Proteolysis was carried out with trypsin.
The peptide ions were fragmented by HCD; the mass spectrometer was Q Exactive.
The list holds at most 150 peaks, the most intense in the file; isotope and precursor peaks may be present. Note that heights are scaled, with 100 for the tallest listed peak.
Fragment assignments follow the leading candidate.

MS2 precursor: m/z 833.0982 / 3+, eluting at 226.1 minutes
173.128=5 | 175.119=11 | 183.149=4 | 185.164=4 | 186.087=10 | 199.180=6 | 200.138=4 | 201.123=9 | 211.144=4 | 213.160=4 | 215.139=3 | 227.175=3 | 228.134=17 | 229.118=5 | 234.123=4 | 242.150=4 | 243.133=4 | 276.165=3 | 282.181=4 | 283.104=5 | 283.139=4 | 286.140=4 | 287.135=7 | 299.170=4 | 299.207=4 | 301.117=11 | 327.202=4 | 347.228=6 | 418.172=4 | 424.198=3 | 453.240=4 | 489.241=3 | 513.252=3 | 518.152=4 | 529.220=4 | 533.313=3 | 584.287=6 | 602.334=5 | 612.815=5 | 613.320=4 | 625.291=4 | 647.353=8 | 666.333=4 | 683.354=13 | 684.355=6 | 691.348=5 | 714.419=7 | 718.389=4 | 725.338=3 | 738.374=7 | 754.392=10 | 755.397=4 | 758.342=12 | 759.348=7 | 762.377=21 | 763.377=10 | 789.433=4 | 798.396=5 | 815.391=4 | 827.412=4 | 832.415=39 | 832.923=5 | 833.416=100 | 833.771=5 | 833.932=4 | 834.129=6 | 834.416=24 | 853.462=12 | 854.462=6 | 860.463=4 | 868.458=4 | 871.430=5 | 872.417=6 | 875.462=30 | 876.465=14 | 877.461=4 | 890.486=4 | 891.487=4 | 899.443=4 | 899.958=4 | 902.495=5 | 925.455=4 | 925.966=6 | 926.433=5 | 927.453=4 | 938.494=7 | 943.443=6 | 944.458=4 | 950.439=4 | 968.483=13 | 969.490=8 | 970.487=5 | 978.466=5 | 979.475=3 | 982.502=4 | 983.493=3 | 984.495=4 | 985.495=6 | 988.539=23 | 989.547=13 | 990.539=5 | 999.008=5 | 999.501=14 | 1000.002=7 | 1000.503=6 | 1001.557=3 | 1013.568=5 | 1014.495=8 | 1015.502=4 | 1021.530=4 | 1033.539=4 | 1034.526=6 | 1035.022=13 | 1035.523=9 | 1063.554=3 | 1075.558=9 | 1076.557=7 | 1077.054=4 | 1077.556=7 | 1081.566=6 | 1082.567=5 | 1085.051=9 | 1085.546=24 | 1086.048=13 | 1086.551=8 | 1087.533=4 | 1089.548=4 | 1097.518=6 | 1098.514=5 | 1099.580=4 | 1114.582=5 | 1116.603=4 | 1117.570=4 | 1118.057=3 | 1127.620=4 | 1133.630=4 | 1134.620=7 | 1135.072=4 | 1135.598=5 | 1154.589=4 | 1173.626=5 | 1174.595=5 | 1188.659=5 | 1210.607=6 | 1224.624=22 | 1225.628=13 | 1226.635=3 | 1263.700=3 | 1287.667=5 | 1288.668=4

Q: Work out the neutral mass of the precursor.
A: The m/z less the proton mass (1.00728), all multiplied by 3, is 2496.273 Da.

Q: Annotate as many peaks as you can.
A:
y3+ +TVK: 347.228
y4+ +W: 533.313
y5+ +N: 647.353
y6+ +D: 762.377
y7+ +L: 875.462
y8+ +L: 988.539
y9+ +Q: 1116.603
y10+ +G: 1173.626
y11+ +N: 1287.667
b5+: 453.240
b6+ +M: 584.287
b7+ +V: 683.354
b8+ +A: 754.392
b9+ +V: 853.462
b10+ +D: 968.483
b11+ +L: 1081.566
b12+ +E: 1210.607
y9-NH3+: 1099.580
y16-NH3++: 899.443
y18-NH3++: 1014.495
b7-NH3+: 666.333
b11-H2O+: 1063.554
prec-NH3+++: 827.412
int. PGQ: 283.139
int. AVD: 286.140
int. GQL: 299.170
int. PGQMV: 513.252
b7+ isotope: 684.355
b8+ isotope: 755.397
y6+ isotope: 763.377
b9+ isotope: 854.462
y7+ isotope: 876.465
y7+ 2nd isotope: 877.461
b10+ isotope: 969.490
b10+ 2nd isotope: 970.487
y8+ isotope: 989.547
b11+ isotope: 1082.567
y11+ isotope: 1288.668

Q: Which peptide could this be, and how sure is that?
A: LGPGQMVAVDLENGQLLDNWTVK
Confidence in the match: 99%

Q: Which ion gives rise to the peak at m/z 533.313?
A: Ion y4+ is the peak at m/z 533.313: the last 4 residues (WTVK), charge 1+.

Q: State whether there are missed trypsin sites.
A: It has none.

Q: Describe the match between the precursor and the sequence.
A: Since the calculated m/z is 833.0967, the error works out to +1.8 ppm.